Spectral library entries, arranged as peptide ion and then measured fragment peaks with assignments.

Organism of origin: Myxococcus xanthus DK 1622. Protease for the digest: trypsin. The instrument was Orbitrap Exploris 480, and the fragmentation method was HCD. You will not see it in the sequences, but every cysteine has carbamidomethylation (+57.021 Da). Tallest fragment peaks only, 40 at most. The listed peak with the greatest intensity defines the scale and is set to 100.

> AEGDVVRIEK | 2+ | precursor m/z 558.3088
258.109/9 b3;
272.172/100;
300.156/20;
343.199/4;
362.182/10;
371.192/11;
410.172/8;
458.266/11 y8(2+);
493.294/8;
513.783/4 y9-H2O(2+);
522.789/6 y9(2+);
530.311/8;
545.342/4 y4;
552.600/5;
574.334/7;
614.399/4;
625.294/12;
630.284/11;
631.287/14;
644.412/8 y5;
701.339/5;
724.843/4;
736.862/20;
738.377/16;
742.460/6;
743.365/5;
743.484/6 y6;
744.364/12;
787.438/6;
801.425/6;
814.407/4;
815.408/11;
837.446/7;
857.483/21;
858.507/5 y7;
915.524/29 y8;
929.440/9;
930.436/35;
969.500/5 b9;
1001.473/21
Conf.: secure, 99%

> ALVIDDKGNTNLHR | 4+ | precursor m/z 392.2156
250.130/8;
273.120/10 int(GNT);
306.683/9;
312.178/20 y2;
358.142/7;
366.178/8;
367.234/8;
383.201/16;
383.257/7;
386.204/10;
403.741/7;
422.541/7;
425.262/20 y3;
428.223/10 y11(3+);
434.207/35;
459.258/10;
470.260/17 y8(2+);
483.296/19;
495.803/12;
513.351/13;
516.279/52;
519.279/8;
522.773/9;
527.772/29 y9(2+);
529.283/13;
531.320/12;
539.301/7 y4;
547.291/100;
554.304/51;
576.286/9 y10-H2O(2+);
576.778/22 y10-NH3(2+);
585.286/72 y10(2+);
595.313/8;
629.363/13;
633.321/9 y11-NH3(2+);
641.828/44 y11(2+);
654.427/16;
660.378/6;
685.345/59;
811.415/33 y7
Conf.: secure, 99%